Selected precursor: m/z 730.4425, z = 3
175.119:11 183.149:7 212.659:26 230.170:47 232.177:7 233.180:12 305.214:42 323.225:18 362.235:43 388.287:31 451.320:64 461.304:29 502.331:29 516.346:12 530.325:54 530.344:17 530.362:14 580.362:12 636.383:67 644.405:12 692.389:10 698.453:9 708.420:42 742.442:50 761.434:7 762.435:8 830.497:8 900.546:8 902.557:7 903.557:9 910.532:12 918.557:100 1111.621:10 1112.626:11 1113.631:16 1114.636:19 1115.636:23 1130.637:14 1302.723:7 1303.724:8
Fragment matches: 451.32: y(1) +K[TMTpro]; 580.36: y(2) +E; 708.42: y(4) +AG; 918.56: y(6) +PL; 1130.64: y(8) +PD; 830.50: y(10)(2+) +PK[TMTpro]; 362.24: b(1) +[TMTpro]-G; 530.33: b(3) +PA; 530.34: b(5)(2+) +PK[TMTpro]; 636.38: b(7)(2+) +PD; 900.55: y(6)-H2O; 1112.63: y(8)-H2O; 502.33: a(3); 530.36: int(PK[TMTpro]); 698.45: int(PAPK[TMTpro]); 742.44: int(PK[TMTpro]PD); 910.53: int(PAPK[TMTpro]PD); 305.21: intact tag
Interpretation: [TMTpro]-GPAPK[TMTpro]PDPLAGEK[TMTpro], 99%
Modifications: a TMTpro tag on the N-terminus, a TMTpro tag on K5 and a TMTpro tag on K13
Theoretical neutral mass: 2188.3037 Da
Error: +0.9 ppm
Matched intensity: 64%
Bond coverage: 7 of 12
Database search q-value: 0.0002
Organism: Rattus norvegicus
Neutral mass: 2188.306 Da
Order taken from the database: P2-A3, P4-K5, P6-D7, P8-L9, A10-G11

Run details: The origin of the sample is Rattus norvegicus. Sample details: material: whole brain. Peptides were generated by digestion with trypsin. Setup: Orbitrap Fusion, HCD.